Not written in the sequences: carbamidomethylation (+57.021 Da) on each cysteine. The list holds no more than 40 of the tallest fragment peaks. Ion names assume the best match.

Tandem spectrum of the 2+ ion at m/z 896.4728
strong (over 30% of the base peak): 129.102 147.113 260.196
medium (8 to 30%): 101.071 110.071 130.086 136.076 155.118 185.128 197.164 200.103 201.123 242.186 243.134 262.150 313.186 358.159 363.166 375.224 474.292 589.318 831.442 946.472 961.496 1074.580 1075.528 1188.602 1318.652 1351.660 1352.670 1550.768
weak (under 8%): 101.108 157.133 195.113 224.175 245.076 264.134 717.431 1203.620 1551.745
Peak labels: 147.113 = y1 +K | 185.128 = b2 +LA | 313.186 = b3 +Q | 1075.528 = b9 | 129.102 = y1-H2O | 130.086 = y1-NH3 | 157.133 = a2 | 358.159 = internal-LED | 363.166 = internal-AQY | 101.071 = Q immonium | 101.108 = K immonium | 136.076 = Y immonium
Candidates, best first:
- LAQYLEDLEDVDLKK: 0.98
Mods: none
Formula: C80H130N18O28
Theoretical neutral mass: 1790.9302 Da
Precursor error: +0.5 ppm
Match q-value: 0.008
Protein: NACHT, LRR and PYD domains-containing protein 3 (Nlrp3, Q8R4B8)
Location: 8-22
Species: Mus musculus
Observed mass: 1790.931 Da
Order taken from the database: L1-A2, Y4-E9, D10-K14

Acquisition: Organism: Mus musculus. Digestion: trypsin. Instrument: Q Exactive HF (fragmentation by HCD).